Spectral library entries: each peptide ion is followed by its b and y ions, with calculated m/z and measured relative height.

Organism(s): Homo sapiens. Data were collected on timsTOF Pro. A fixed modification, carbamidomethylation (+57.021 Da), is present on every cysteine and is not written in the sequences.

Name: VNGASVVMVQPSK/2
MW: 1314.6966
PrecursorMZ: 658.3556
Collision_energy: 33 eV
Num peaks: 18
234.145 28 y2
271.140 37 b3
331.198 37 y3
342.177 52 b4
429.209 39 b5
459.256 100 y4
528.278 30 b6
558.325 29 y5
627.346 52 b7
689.365 24 y6
788.433 48 y7
857.455 34 b9
887.502 31 y8
974.534 31 y9
985.514 6 b10
1082.566 37 b11
1102.593 45 y11
1216.635 42 y12

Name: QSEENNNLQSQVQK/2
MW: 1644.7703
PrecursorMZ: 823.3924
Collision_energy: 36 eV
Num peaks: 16
275.171 44 y2
474.183 54 b4
502.298 100 y4
588.226 32 b5
589.330 42 y5
702.269 47 b6
717.389 56 y6
816.312 57 b7
830.473 29 y7
929.396 18 b8
1057.454 46 b9
1058.559 53 y9
1272.545 23 b11
1301.644 34 y11
1371.614 23 b12
1499.672 50 b13

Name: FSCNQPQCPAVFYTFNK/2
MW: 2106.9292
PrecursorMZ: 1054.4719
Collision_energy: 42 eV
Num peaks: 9
408.224 34 y3
509.181 92 b4
509.272 67 y4
637.240 87 b5
672.335 100 y5
819.404 92 y6
1022.382 98 b8
1086.562 63 y9
1471.704 77 y12

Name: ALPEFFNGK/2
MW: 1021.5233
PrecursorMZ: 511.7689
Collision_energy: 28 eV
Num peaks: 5
318.177 17 y3
465.246 20 y4
612.314 64 y5
741.357 100 y6
838.409 52 y7

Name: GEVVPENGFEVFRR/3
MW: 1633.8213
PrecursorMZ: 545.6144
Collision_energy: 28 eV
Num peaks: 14
286.140 29 b3
385.208 21 b4
482.261 26 b5
512.770 25 y8²⁺
577.291 2 y9²⁺
577.357 15 y4
611.304 10 b6
625.817 100 y10²⁺
675.352 28 y11²⁺
706.399 7 y5
724.886 25 y12²⁺
853.468 12 y6
910.489 20 y7
1024.532 11 y8

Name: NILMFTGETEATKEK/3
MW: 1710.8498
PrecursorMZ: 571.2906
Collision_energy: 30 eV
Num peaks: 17
341.218 29 b3
403.716 55 y7²⁺
404.250 45 y3
472.259 33 b4
496.748 23 y9²⁺
505.298 24 y4
547.272 38 y10²⁺
576.335 37 y5
620.806 62 y11²⁺
686.327 20 y12²⁺
705.378 34 y6
742.869 43 y13²⁺
806.425 100 y7
935.468 47 y8
992.490 23 y9
1093.537 36 y10
1240.606 15 y11

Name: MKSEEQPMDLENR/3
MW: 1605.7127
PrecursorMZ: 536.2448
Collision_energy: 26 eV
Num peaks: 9
418.204 57 y3
437.708 100 y7²⁺
476.217 41 b4
531.289 40 y4
646.315 32 y5
733.319 61 b6
777.356 44 y6
874.409 37 y7
1076.439 22 b9

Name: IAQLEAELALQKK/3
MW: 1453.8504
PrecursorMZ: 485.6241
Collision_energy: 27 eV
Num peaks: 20
275.208 40 y2
313.187 77 b3
350.739 82 y6²⁺
403.266 49 y3
426.271 41 b4
515.301 53 y9²⁺
516.350 46 y4
555.314 52 b5
571.843 100 y10²⁺
587.388 81 y5
626.351 27 b6
635.872 35 y11²⁺
654.880 77 b12²⁺
671.390 84 y12²⁺
700.472 69 y6
755.393 35 b7
829.514 52 y7
900.551 42 y8
1029.594 40 y9
1142.678 49 y10

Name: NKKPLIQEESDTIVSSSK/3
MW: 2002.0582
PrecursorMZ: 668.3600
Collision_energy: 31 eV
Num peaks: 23
321.177 90 y3
347.734 46 b6²⁺
408.209 87 y4
411.763 48 b7²⁺
468.293 52 b4
476.285 43 b8²⁺
507.277 9 y5
540.806 100 b9²⁺
581.377 17 b5
584.322 28 b10²⁺
591.280 41 y11²⁺
620.361 43 y6
655.310 18 y12²⁺
692.359 78 b12²⁺
694.461 36 b6
711.852 56 y13²⁺
721.409 46 y7
836.436 19 y8
880.967 59 y16²⁺
923.468 10 y9
951.562 27 b8
1052.511 5 y10
1181.553 23 y11

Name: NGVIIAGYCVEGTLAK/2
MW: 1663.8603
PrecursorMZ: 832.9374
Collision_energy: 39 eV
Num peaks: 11
271.140 80 b3
384.224 85 b4
432.282 67 y4
489.303 53 y5
497.308 43 b5
618.346 44 y6
717.414 100 y7
877.445 39 y8
1097.530 42 y10
1168.567 46 y11
1281.651 16 y12

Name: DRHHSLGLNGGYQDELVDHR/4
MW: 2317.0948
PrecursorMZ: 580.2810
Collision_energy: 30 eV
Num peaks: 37
272.135 23 b2
312.178 100 y2
317.146 27 b5²⁺
384.704 41 y6²⁺
402.199 84 b7²⁺
409.194 32 b3
427.205 30 y3
442.217 39 y7²⁺
458.741 59 b8²⁺
506.246 78 y8²⁺
515.763 48 b9²⁺
526.273 79 y4
544.273 41 b10²⁺
546.253 47 b4
572.784 54 b11²⁺
587.778 43 y9²⁺
616.289 54 y10²⁺
633.285 41 b5
639.357 79 y5
654.316 40 b12²⁺
701.821 39 y12²⁺
718.345 46 b13²⁺
746.369 48 b6
758.363 5 y13²⁺
768.400 34 y6
775.858 30 b14²⁺
786.874 45 y14²⁺
803.391 6 b7
840.380 35 b15²⁺
883.427 75 y7
896.922 18 b16²⁺
916.475 11 b8
1003.969 45 b18²⁺
1011.485 19 y8
1072.499 26 b19²⁺
1087.539 4 b10
1144.561 32 b11

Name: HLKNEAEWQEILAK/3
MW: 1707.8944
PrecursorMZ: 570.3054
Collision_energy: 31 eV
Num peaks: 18
251.150 50 b2
331.234 52 y3
347.188 76 b6²⁺
411.709 16 b7²⁺
444.253 58 y7²⁺
444.318 96 y4
493.288 8 b4
504.749 100 b8²⁺
573.361 56 y5
622.331 33 b5
633.299 22 b10²⁺
693.368 51 b6
701.419 41 y6
729.883 53 y12²⁺
781.902 60 b13²⁺
786.425 79 y13²⁺
822.410 93 b7
887.499 53 y7

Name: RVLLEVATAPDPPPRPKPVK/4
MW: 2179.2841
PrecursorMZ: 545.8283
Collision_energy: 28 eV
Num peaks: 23
241.676 4 b4²⁺
246.181 26 y2
343.234 21 y3
369.261 46 b3
441.774 34 b8²⁺
459.798 51 y8²⁺
482.345 23 b4
508.324 100 y9²⁺
565.838 40 y10²⁺
568.382 15 y5
611.388 78 b5
614.364 68 y11²⁺
649.883 30 y12²⁺
700.406 38 y13²⁺
710.456 27 b6
735.925 31 y14²⁺
781.493 33 b7
785.459 41 y15²⁺
821.536 30 y7
882.541 17 b8
918.588 37 y8
953.578 17 b9
1015.641 13 y9

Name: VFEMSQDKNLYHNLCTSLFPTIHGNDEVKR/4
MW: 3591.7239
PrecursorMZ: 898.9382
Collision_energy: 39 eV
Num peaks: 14
376.187 58 b3
477.741 70 y8²⁺
531.325 30 y4
534.283 53 y9²⁺
633.333 31 y11²⁺
746.848 31 b12²⁺
803.870 100 b13²⁺
817.416 47 y7
837.345 32 b7
857.450 74 y15²⁺
860.412 97 b14²⁺
954.475 79 y8
990.951 43 b16²⁺
1119.558 18 y19²⁺